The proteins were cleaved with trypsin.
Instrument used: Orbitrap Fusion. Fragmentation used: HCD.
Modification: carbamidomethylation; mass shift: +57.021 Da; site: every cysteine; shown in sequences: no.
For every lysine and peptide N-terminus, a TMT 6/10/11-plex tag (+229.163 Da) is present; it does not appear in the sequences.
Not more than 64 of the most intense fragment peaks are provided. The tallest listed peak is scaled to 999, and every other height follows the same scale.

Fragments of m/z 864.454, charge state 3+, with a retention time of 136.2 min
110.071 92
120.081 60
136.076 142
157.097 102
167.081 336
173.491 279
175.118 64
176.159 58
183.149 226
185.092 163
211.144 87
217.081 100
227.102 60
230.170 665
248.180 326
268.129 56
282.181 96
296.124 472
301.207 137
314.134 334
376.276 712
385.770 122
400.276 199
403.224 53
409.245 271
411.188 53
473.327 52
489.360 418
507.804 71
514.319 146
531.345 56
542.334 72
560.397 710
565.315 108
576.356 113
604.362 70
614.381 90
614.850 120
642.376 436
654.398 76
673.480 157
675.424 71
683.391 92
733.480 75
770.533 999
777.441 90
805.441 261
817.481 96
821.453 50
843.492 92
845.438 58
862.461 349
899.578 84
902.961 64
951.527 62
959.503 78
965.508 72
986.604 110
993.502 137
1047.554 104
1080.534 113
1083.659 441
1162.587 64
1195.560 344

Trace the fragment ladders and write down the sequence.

The precursor m/z of 864.454 at charge 3+ translates to a neutral mass of 2590.340 Da.

y ladder (C-terminus first), start = water + proton (19.018):
y1 376.276: +357.258 = K(+229.16)
y2 489.360: +113.084 = L/I
y3 560.397: +71.037 = A
y4 673.480: +113.083 = L/I
y5 770.533: +97.053 = P
y6 899.578: +129.045 = E
y7 986.604: +87.026 = S
y8 1083.659: +97.055 = P
Last y ion to MH+: 1507.69 = a gap of unknown composition

b series from the N-terminal end, starting value H+ (1.007):
b1 301.207: +300.200 = A with the terminal +229.16
b2 400.276: +99.069 = V
b3 514.319: +114.043 = N
b4 642.376: +128.057 = Q
b5 805.441: +163.065 = Y
b6 862.461: +57.020 = G
b7 993.502: +131.041 = M
b8 1080.534: +87.032 = S
b9 1195.560: +115.026 = D

b 1195.560 plus y 1083.659 differs from the neutral mass plus two protons by 313.14 = a gap of unknown composition

So far the sequence reads AVNQYGMSD{313.14}PSEPLALK, with masses in place of the unread parts. L stands for leucine or isoleucine, which have the same mass.

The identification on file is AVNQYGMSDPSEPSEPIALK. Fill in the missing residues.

PSE accounts for the 313.14 gap (calc. 313.127).
The peptide's calculated mass is 2590.335 Da.

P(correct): 99%
Interpreted peaks:
770.533  y5
376.276  y1
560.397  y3
230.170  intact tag
296.124  int PSE-H2O
1083.659  y8
642.376  b4
489.360  y2
862.461  b6
1195.560  b9
167.081  int PS-H2O
314.134  int PSE
805.441  b5
183.149  int PI-CO
400.276  b2
185.092  int PS
673.480  y4
514.319  b3
136.076  imm. Y
301.207  b1
993.502  b7
385.770  y5++
1080.534  b8
986.604  y7
157.097  int PS-CO
217.081  int SE
282.181  int PIA
777.441  a5
614.381  a4
211.144  int PI
899.578  y6
965.508  a7
542.334  y8++
227.102  int EP
845.438  b6-NH3
411.188  int PSEP